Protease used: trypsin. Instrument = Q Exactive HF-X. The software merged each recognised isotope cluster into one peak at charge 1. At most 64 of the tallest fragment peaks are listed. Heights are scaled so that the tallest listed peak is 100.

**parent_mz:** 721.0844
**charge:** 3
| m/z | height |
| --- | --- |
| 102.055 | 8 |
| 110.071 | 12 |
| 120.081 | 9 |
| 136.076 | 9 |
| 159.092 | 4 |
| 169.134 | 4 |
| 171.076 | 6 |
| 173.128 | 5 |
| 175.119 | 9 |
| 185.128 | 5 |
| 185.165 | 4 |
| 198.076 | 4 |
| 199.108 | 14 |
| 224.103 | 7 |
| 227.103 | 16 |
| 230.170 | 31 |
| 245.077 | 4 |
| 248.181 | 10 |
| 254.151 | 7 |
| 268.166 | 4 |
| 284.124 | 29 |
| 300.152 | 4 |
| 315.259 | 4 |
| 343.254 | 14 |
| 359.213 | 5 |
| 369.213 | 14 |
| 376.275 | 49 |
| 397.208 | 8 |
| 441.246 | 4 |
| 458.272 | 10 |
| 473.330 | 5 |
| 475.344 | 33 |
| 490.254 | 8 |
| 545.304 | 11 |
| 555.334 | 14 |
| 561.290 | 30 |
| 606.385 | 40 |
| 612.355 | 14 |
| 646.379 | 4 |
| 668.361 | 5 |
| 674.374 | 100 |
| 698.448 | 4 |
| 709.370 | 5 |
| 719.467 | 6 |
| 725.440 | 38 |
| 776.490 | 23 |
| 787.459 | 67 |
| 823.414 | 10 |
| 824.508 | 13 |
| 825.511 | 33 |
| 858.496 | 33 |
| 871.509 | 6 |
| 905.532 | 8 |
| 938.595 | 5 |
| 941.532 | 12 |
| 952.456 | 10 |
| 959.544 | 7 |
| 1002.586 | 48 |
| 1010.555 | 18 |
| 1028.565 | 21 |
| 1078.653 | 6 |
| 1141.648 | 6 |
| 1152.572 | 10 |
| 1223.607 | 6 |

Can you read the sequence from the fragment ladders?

Precursor m/z 721.0844 at 3+ works out to 2160.231 Da neutral mass.

For the y series, read from the C-terminus and start from water plus a proton (19.018):
y1 376.275: +357.257 = K(+229.16)
y2 475.344: +99.069 = V
y3 606.385: +131.041 = M
y4 719.467: +113.082 = L/I
y5 776.490: +57.023 = G
y6 905.532: +129.042 = E
y7 1002.586: +97.054 = P
Delta (MH+ - last y): 1158.65 = an open gap

b series, read from the N-terminus, starting from a proton (1.007):
b1 359.213: +358.206 = E with the terminal +229.16
b2 490.254: +131.041 = M
b3 561.290: +71.036 = A
b4 674.374: +113.084 = L/I
b5 787.459: +113.085 = L/I
b6 858.496: +71.037 = A
b7 959.544: +101.048 = T

Joining the ladders at b 959.544 and y 1002.586: 200.12 = possibly L/I + S, or T + V (order not shown)

So far the sequence reads (tmt)-EMALLAT[200.12 Da]PEGLMVK(tmt), with masses in place of the unread parts. I and L are not distinguished.

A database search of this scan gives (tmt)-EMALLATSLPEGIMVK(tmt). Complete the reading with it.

200.12 = SL (calculated 200.116)
Its calculated mass is 2160.230 Da, and the precursor gives 2160.231.

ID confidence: 99%
Fragment matches:
674.374	b4
787.459	b5
376.275	y1
1002.586	y7
606.385	y3
475.344	y2
858.496	b6
230.170	intact tag
561.290	b3
284.124	internal-PEG
776.490	y5
1028.565	b8-18
227.103	internal-PE
199.108	internal-PE-28
941.532	b7-18
397.208	internal-LPEG
905.532	y6
102.055	immonium E
490.254	b2
959.544	b7
719.467	y4
1141.648	b9-18
359.213	b1
185.128	internal-AL
646.379	a4